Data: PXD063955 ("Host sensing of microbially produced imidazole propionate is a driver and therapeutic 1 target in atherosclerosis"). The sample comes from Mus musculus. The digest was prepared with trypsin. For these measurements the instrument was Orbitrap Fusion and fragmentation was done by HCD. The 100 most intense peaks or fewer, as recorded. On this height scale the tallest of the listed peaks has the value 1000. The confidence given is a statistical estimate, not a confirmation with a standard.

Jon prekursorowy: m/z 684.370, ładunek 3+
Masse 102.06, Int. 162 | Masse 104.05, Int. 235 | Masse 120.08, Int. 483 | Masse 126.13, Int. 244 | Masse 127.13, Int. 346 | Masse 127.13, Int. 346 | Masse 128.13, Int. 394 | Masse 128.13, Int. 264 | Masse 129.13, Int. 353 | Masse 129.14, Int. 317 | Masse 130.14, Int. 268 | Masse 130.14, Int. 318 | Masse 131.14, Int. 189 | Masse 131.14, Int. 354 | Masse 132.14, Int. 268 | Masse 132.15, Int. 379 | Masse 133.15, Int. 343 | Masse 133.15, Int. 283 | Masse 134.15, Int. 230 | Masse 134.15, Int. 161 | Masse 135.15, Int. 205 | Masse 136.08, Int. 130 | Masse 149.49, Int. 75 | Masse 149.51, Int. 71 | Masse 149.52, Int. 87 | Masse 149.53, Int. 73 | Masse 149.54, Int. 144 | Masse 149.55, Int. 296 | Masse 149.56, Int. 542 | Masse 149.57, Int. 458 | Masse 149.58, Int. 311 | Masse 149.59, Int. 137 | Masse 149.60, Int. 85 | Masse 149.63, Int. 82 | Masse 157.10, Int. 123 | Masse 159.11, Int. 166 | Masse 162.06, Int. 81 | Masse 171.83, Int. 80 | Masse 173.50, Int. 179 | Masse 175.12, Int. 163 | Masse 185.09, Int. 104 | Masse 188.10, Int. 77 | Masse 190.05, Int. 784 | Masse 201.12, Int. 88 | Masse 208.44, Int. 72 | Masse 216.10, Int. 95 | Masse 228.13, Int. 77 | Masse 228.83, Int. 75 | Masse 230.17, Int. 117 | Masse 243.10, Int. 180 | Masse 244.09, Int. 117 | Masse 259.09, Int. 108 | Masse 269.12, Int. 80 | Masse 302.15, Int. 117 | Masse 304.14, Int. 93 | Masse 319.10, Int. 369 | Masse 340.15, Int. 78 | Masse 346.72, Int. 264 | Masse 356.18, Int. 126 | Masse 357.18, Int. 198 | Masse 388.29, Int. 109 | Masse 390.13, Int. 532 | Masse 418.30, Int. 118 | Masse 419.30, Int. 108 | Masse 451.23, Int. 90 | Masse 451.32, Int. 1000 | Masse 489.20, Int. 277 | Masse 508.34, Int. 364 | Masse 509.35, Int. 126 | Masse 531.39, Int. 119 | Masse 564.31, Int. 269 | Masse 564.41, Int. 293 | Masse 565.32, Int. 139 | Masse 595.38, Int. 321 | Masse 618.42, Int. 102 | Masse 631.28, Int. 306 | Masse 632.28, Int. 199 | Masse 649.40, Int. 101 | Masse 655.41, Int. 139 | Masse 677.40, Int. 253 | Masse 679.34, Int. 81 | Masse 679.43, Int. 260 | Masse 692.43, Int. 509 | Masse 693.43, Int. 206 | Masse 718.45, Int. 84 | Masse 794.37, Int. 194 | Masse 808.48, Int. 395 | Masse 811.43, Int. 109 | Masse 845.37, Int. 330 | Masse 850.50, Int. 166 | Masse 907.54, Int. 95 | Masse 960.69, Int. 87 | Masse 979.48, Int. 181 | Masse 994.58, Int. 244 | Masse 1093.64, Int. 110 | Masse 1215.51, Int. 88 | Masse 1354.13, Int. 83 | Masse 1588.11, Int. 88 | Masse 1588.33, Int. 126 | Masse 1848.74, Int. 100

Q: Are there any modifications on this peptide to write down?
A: Yes. Present: acetylation on the N-terminus, oxidation on M1 and a TMTpro tag on K15.

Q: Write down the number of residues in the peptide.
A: 15 residues in total.

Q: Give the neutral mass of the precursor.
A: Evaluating 3 × (m/z − 1.00728) gives 2050.088 Da.

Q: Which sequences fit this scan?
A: {"[+42.0106]-M[+15.9949]EAVLNELVSVEDLK[+304.2071]": "99%"}

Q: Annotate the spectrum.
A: 102.06: Imm-E, 104.05: Imm-M, 126.13: reporter, 127.13: reporter, 127.13: reporter, 128.13: reporter, 128.13: reporter, 129.13: reporter, 129.14: reporter, 130.14: reporter, 130.14: reporter, 131.14: reporter, 131.14: reporter, 132.14: reporter, 132.15: reporter, 133.15: reporter, 133.15: reporter, 134.15: reporter, 134.15: reporter, 135.15: reporter, 162.06: a1, 190.05: b1, 319.10: b2, 357.18: internal LNE, 390.13: b3, 451.32: y1, 489.20: b4, 564.41: y2, 679.43: y3, 808.48: y4, 845.37: b7, 907.54: y5, 994.58: y6, 1093.64: y7